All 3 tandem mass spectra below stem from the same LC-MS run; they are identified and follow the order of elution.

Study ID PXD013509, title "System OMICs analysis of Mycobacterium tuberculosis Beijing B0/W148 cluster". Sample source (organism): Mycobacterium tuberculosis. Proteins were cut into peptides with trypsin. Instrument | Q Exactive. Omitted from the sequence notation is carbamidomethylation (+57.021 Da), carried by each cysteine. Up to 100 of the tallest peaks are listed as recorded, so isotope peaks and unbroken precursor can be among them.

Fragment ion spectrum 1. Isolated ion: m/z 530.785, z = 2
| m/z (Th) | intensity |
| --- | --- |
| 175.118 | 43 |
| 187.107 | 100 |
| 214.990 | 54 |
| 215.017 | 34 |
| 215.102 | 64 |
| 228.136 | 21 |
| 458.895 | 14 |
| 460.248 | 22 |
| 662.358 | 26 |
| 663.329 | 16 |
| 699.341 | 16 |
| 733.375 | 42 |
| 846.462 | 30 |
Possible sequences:
- DVLATTGLDR [99%]
Peak assignments: a2 = 187.107; b2 = 215.102; y1 = 175.118; y7 = 733.375; y8 = 846.462; y4 = 460.248

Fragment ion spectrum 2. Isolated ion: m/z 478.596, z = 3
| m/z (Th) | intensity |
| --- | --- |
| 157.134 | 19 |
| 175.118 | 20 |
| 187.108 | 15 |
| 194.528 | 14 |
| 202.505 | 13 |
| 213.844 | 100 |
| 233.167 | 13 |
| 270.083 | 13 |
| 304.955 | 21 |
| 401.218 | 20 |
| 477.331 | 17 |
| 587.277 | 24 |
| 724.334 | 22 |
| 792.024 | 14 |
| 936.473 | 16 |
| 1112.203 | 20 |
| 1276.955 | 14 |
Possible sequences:
- LGLDVLVHGEPER [90%]
Peak assignments: y5 = 587.277; y6 = 724.334; y3 = 401.218; y1 = 175.118; y8 = 936.473

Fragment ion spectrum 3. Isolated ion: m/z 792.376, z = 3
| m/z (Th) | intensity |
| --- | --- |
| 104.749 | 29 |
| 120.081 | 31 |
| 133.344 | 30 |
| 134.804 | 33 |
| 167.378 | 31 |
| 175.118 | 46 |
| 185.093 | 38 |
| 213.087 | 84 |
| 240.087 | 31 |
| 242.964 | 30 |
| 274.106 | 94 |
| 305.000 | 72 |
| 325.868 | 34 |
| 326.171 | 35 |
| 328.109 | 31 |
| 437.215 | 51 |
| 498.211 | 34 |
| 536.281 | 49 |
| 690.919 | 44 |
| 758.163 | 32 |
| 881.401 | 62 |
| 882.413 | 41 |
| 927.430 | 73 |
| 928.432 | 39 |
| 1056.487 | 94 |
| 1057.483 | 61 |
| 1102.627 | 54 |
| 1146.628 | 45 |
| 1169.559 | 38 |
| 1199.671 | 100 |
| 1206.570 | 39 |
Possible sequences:
- HDLAVETDPDLIESANFFEGR [90%]
Peak assignments: y9 = 1056.487; y8 = 927.430; b8 = 881.401; y9 M+1 = 1057.483; b4 = 437.215; b5 = 536.281; y1 = 175.118; y8 M+1 = 928.432; b11 = 1206.570; y10 = 1169.559; int(PDL) = 326.171; F immonium = 120.081